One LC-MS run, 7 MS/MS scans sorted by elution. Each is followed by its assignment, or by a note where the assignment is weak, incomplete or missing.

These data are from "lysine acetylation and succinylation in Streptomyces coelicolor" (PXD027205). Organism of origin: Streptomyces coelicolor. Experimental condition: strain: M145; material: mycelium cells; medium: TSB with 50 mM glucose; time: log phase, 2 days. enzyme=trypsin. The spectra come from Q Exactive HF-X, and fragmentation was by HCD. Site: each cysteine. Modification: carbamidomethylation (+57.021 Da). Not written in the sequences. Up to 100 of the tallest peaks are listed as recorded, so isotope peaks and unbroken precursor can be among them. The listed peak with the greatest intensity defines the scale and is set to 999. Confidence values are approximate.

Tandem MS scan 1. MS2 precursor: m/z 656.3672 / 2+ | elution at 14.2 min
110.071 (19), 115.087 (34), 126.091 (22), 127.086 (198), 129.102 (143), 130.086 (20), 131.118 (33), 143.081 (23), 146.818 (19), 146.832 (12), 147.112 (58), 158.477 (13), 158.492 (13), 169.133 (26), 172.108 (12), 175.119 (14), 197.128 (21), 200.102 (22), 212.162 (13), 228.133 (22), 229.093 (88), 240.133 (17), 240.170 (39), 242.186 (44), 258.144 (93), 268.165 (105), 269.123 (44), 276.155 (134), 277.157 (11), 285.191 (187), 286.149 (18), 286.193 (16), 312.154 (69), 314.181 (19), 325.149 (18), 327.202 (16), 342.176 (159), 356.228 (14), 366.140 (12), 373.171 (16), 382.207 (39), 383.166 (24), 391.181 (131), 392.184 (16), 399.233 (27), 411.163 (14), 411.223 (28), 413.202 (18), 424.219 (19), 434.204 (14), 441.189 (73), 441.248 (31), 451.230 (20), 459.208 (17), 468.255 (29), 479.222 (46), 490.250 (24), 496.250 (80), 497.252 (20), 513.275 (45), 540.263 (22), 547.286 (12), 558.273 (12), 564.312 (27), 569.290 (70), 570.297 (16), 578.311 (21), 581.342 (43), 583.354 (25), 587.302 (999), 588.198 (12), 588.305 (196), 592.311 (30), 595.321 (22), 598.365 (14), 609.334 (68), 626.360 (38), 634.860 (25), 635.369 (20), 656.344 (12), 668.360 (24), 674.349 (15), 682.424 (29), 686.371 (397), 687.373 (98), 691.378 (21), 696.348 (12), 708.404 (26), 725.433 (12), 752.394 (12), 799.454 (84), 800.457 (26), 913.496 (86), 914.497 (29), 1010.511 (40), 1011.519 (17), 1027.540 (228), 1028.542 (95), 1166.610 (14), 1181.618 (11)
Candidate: LK[Carbamyl]NNIVPVDEK, probable
Elemental formula: C57H98N16O19; Monoisotopic mass: 1310.7194 Da
Peak assignments:
129.102 → y1-18
130.086 → y1-17
147.112 → y1
169.133 → internal VP-28
197.128 → internal VP
228.133 → internal NI
229.093 → internal NN
258.144 → y2-18
268.165 → b2-17
276.155 → y2
277.157 → y2 isotope
285.191 → b2
286.149 → internal K[Carbamyl]N
286.193 → b2 isotope
312.154 → internal PVD
327.202 → internal NIV
342.176 → internal NNI
373.171 → y3-18
382.207 → b3-17
391.181 → y3
392.184 → y3 isotope
399.233 → b3
411.223 → internal VPVD
441.248 → internal NNIV
490.250 → y4
496.250 → b4-17
497.252 → b4-17 isotope
513.275 → b4
569.290 → y5-18
570.297 → y5-18 isotope
587.302 → y5
588.305 → y5 isotope
598.365 → a5
609.334 → b5-17
626.360 → b5
668.360 → y6-18
686.371 → y6
687.373 → y6 isotope
708.404 → b6-17
725.433 → b6
799.454 → y7
800.457 → y7 isotope
913.496 → y8
914.497 → y8 isotope
1010.511 → y9-17
1011.519 → y9-17 isotope
1027.540 → y9
1028.542 → y9 isotope
1181.618 → y10-17

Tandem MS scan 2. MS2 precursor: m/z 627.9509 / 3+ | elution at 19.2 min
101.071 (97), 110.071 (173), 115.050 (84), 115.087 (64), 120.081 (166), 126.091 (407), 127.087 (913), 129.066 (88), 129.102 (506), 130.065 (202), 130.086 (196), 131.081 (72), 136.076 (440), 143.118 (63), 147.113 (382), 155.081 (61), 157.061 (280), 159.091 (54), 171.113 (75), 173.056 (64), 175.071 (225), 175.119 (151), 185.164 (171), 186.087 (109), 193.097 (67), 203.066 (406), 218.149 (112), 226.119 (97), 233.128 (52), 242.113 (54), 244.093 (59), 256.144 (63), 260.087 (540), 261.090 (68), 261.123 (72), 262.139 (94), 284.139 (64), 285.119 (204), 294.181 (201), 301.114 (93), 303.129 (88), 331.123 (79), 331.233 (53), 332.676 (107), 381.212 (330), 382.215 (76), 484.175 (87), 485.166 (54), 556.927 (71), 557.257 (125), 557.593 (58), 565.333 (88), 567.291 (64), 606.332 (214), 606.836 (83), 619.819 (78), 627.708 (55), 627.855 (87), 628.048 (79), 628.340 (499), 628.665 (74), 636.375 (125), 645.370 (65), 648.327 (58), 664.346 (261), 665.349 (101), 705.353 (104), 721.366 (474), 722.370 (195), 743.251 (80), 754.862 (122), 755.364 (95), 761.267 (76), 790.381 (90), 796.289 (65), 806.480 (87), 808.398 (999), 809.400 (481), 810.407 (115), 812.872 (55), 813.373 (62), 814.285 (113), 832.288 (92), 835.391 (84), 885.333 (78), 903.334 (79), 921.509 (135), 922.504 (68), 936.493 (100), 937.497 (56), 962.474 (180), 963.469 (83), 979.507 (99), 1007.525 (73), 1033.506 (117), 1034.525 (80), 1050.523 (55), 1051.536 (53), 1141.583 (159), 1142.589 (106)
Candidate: SDGAGDGSGGAAK[Acetyl]SGPWSFK picked at isotope +1, confident
Elemental formula: C80H117N23O30; Monoisotopic mass: 1879.8337 Da; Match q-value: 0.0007
Peak assignments:
120.081 → Imm-F
126.091 → Imm-K(ac)-17
129.102 → y1-18
130.086 → y1-17
143.118 → Imm-K(ac)
147.113 → y1
159.091 → Imm-W
175.071 → a2
186.087 → internal GAG
203.066 → b2
242.113 → internal SGP
244.093 → internal DGA
260.087 → b3
261.090 → b3 isotope
294.181 → y2
301.114 → internal DGAG
303.129 → a4
331.123 → b4
332.676 → y5^2+
381.212 → y3
382.215 → y3 isotope
485.166 → b6-18
567.291 → y4
664.346 → y5
665.349 → y5 isotope
721.366 → y6
722.370 → y6 isotope
743.251 → b10-18
761.267 → b10
790.381 → y7-18
808.398 → y7
809.400 → y7 isotope
810.407 → y7 2nd isotope
885.333 → b12-18
903.334 → b12

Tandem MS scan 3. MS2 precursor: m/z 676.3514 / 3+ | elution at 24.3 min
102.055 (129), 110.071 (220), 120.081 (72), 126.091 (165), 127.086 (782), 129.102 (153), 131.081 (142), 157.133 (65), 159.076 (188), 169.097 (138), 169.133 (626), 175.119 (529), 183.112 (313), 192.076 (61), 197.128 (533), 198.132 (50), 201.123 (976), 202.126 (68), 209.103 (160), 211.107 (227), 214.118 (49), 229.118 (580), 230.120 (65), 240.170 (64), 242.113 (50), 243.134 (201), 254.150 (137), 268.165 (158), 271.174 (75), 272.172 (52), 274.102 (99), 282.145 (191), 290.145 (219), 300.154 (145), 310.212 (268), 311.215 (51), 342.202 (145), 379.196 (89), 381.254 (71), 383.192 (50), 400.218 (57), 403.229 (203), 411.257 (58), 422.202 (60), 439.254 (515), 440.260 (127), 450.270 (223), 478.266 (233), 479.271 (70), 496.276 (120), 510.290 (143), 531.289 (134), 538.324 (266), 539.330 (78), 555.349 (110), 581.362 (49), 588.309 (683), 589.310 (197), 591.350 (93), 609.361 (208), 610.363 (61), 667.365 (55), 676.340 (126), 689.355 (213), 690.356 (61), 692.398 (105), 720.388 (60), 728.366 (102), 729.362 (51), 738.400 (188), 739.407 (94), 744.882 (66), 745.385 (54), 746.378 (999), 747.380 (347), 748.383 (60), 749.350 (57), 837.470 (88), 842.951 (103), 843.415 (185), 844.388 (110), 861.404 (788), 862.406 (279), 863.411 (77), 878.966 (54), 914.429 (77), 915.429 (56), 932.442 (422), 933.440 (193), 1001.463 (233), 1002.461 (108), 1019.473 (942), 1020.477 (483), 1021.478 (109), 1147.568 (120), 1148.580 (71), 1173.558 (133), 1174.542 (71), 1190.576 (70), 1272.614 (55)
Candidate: EVAPVIEVK[Acetyl]SADGTGQIDR picked at isotope +1, confident
Elemental formula: C86H144N24O32; Monoisotopic mass: 2025.0378 Da; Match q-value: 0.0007
Peak assignments:
102.055 → a1
126.091 → Imm-K(ac)-17
131.081 → internal SA-28
159.076 → internal SA
169.097 → internal AP
169.133 → internal PV-28
175.119 → y1
197.128 → internal PV
198.132 → internal PV isotope
201.123 → a2
202.126 → a2 isotope
211.107 → b2-18
229.118 → b2
230.120 → b2 isotope
243.134 → internal IE
268.165 → internal VAP
274.102 → internal SAD
282.145 → b3-18
290.145 → y2
300.154 → b3
310.212 → internal PVI
311.215 → internal PVI isotope
342.202 → internal VIE
379.196 → b4-18
400.218 → internal TGQI
403.229 → y3
422.202 → y8-18^2+
439.254 → internal PVIE
440.260 → internal PVIE isotope
478.266 → b5-18
479.271 → b5-18 isotope
496.276 → b5
531.289 → y4
538.324 → internal PVIEV
539.330 → internal PVIEV isotope
581.362 → a6
588.309 → y5
589.310 → y5 isotope
591.350 → b6-18
609.361 → b6
610.363 → b6 isotope
689.355 → y6
690.356 → y6 isotope
720.388 → b7-18
728.366 → y7-18
738.400 → b7
739.407 → b7 isotope
746.378 → y7
747.380 → y7 isotope
748.383 → y7 2nd isotope
837.470 → b8
861.404 → y8
862.406 → y8 isotope
863.411 → y8 2nd isotope
914.429 → y9-18
915.429 → y9-18 isotope
932.442 → y9
933.440 → y9 isotope
1001.463 → y10-18
1002.461 → y10-18 isotope
1019.473 → y10
1020.477 → y10 isotope
1021.478 → y10 2nd isotope

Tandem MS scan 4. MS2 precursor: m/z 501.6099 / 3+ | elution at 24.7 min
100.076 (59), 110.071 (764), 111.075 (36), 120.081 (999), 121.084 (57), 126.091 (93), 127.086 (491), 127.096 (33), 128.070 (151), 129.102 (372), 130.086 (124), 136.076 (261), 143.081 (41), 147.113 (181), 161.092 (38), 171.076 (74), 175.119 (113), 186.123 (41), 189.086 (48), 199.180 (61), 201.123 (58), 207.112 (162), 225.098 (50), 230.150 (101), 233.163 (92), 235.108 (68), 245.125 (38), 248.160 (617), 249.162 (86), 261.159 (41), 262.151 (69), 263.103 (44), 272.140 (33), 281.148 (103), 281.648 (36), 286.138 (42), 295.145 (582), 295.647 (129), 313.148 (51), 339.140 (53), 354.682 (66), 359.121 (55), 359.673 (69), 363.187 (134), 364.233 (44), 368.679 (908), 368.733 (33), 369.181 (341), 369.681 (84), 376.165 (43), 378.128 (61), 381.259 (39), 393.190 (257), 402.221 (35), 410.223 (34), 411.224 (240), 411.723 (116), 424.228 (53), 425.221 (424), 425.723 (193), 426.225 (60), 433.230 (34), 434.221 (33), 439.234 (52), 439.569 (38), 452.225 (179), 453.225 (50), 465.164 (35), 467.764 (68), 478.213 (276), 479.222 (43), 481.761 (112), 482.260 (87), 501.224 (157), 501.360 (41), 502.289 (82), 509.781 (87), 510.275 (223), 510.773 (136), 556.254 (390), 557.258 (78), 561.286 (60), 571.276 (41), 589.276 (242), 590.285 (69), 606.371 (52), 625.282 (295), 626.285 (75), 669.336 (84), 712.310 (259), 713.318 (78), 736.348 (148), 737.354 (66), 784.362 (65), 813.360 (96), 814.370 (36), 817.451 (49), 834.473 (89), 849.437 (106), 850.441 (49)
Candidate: LLHK[Acetyl]ALDIYMSR picked at isotope +1, likely
Peak assignments:
110.071 → Imm-H
111.075 → Imm-H isotope
126.091 → Imm-K(ac)-17
136.076 → Imm-Y
175.119 → y1
199.180 → a2
245.125 → y2-17
262.151 → y2
364.233 → b3
376.165 → y3-17
393.190 → y3
556.254 → y4
557.258 → y4 isotope
561.286 → y9-17^2+
669.336 → y5
784.362 → y6

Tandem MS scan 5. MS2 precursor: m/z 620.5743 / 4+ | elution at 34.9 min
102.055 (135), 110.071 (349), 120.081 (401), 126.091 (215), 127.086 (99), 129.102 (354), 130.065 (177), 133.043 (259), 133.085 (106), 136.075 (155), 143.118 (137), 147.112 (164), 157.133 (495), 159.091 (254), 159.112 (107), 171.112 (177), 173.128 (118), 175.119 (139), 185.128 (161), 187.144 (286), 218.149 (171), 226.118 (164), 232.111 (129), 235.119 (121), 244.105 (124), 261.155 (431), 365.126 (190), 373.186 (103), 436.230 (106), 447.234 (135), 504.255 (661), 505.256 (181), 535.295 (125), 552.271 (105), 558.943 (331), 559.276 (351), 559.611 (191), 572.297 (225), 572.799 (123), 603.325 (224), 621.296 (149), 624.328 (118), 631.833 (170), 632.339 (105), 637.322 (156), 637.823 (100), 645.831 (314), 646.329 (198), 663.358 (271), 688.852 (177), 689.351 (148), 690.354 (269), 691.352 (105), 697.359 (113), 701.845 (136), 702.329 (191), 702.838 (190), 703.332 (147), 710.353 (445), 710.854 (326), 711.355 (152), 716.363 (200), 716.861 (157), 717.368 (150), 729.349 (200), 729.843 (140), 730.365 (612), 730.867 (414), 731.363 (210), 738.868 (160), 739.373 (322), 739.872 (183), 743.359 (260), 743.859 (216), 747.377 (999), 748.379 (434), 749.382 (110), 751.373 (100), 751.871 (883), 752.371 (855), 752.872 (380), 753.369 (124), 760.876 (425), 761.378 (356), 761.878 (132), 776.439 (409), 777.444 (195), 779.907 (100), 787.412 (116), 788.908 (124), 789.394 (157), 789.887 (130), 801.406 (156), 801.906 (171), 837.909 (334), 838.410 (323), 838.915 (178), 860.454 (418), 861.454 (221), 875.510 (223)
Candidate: TIPHELGWIGTAVHLQK[Acetyl]GCYR picked at isotope +1, unlikely
Peak assignments:
102.055 → Imm-E
110.071 → Imm-H
126.091 → Imm-K(ac)-17
133.043 → Imm-C(cam)
136.075 → Imm-Y
143.118 → Imm-K(ac)
159.091 → Imm-W
175.119 → y1
187.144 → a2
552.271 → y8^2+
603.325 → b11^2+
637.322 → y10^2+
637.823 → y10^2+ isotope
716.363 → y12^2+
716.861 → y12^2+ isotope
717.368 → y12^2+ 2nd isotope

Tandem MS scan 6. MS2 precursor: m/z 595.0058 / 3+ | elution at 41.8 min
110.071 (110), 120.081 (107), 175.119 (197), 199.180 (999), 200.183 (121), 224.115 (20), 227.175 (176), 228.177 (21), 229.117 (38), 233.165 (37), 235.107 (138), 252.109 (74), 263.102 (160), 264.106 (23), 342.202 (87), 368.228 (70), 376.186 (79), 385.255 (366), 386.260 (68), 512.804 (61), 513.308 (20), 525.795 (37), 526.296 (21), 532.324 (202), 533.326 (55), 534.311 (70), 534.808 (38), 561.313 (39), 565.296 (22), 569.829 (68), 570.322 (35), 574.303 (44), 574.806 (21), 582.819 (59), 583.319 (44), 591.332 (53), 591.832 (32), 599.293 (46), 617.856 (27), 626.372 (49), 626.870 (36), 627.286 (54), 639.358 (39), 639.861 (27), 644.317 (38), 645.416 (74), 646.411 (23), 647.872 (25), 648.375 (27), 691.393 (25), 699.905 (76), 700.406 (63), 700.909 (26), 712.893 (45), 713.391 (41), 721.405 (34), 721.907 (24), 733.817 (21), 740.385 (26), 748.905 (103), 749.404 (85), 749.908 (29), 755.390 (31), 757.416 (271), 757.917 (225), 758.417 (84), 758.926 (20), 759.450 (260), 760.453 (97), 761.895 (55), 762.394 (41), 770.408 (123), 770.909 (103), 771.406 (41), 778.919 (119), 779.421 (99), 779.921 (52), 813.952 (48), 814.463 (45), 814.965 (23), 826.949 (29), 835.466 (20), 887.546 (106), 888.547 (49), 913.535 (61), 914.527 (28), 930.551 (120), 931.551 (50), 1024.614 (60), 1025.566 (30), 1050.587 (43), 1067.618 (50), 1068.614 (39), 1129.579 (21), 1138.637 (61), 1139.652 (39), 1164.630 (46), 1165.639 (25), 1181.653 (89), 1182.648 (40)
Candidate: LIDFINHK[Carbamyl]NLFPLR, probable
Elemental formula: C84H131N23O20; Monoisotopic mass: 1781.9941 Da; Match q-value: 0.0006
Peak assignments:
110.071 → Imm-H
120.081 → Imm-F
175.119 → y1
199.180 → a2
200.183 → a2 isotope
224.115 → internal NH-28
227.175 → b2
228.177 → b2 isotope
229.117 → internal ID
235.107 → internal DF-28
252.109 → internal NH
263.102 → internal DF
264.106 → internal DF isotope
342.202 → b3
368.228 → y3-17
376.186 → internal IDF
385.255 → y3
386.260 → y3 isotope
525.795 → y8-17^2+
526.296 → y8-17^2+ isotope
532.324 → y4
533.326 → y4 isotope
534.311 → y8^2+
534.808 → y8^2+ isotope
582.819 → y9-17^2+
583.319 → y9-17^2+ isotope
591.332 → y9^2+
591.832 → y9^2+ isotope
639.358 → y10-17^2+
639.861 → y10-17^2+ isotope
647.872 → y10^2+
648.375 → y10^2+ isotope
712.893 → y11-17^2+
713.391 → y11-17^2+ isotope
721.405 → y11^2+
721.907 → y11^2+ isotope
759.450 → y6
760.453 → y6 isotope
770.408 → y12-17^2+
770.909 → y12-17^2+ isotope
771.406 → y12-17^2+ 2nd isotope
778.919 → y12^2+
779.421 → y12^2+ isotope
779.921 → y12^2+ 2nd isotope
826.949 → y13-17^2+
835.466 → y13^2+
930.551 → y7
931.551 → y7 isotope
1050.587 → y8-17
1067.618 → y8
1068.614 → y8 isotope
1164.630 → y9-17
1165.639 → y9-17 isotope
1181.653 → y9
1182.648 → y9 isotope

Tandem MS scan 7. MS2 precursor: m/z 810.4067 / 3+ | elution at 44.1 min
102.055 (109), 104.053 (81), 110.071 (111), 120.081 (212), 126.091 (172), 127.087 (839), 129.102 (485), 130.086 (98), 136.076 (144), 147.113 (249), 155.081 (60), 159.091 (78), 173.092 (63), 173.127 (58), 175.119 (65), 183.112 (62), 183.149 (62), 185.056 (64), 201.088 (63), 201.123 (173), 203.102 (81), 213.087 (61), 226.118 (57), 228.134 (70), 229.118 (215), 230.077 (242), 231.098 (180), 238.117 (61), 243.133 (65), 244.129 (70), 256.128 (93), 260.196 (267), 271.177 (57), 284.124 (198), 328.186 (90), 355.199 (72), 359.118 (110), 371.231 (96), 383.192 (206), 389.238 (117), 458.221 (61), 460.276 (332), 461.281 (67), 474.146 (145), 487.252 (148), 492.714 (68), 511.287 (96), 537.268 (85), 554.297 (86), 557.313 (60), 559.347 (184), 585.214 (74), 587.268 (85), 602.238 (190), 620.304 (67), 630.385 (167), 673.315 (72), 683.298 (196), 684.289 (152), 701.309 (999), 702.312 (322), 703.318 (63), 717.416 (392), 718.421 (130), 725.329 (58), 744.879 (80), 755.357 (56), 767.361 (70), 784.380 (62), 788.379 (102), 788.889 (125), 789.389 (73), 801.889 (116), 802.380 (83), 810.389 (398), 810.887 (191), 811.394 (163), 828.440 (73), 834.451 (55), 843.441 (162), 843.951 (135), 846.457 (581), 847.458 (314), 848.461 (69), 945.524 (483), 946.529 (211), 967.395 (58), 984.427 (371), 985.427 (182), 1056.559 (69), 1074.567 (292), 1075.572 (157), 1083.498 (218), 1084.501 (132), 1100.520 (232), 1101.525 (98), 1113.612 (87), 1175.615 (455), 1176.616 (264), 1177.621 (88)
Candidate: DNEDKVPGEVK[Acetyl]TEVESAVAELK picked at isotope +1, confident
Elemental formula: C103H170N26O41; Monoisotopic mass: 2427.2017 Da; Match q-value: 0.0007
Peak assignments:
102.055 → Imm-E
126.091 → Imm-K(ac)-17
127.087 → internal PG-28
129.102 → y1-18
130.086 → y1-17
147.113 → y1
155.081 → internal PG
173.092 → internal AE-28
201.088 → internal AE
201.123 → internal EV-28
203.102 → internal TE-28
213.087 → internal TE-18
229.118 → internal EV
230.077 → b2
231.098 → internal TE
243.133 → internal EL
244.129 → internal DK
260.196 → y2
284.124 → internal PGE
359.118 → b3
371.231 → y3-18
383.192 → internal VPGE
389.238 → y3
460.276 → y4
461.281 → y4 isotope
474.146 → b4
492.714 → b9^2+
559.347 → y5
585.214 → b5-17
602.238 → b5
630.385 → y6
673.315 → a6
683.298 → b6-18
684.289 → b6-17
701.309 → b6
702.312 → b6 isotope
703.318 → b6 2nd isotope
717.416 → y7
718.421 → y7 isotope
828.440 → y8-18
846.457 → y8
847.458 → y8 isotope
848.461 → y8 2nd isotope
945.524 → y9
946.529 → y9 isotope
967.395 → b9-17
984.427 → b9
985.427 → b9 isotope
1056.559 → y10-18
1074.567 → y10
1075.572 → y10 isotope
1083.498 → b10
1084.501 → b10 isotope
1175.615 → y11
1176.616 → y11 isotope
1177.621 → y11 2nd isotope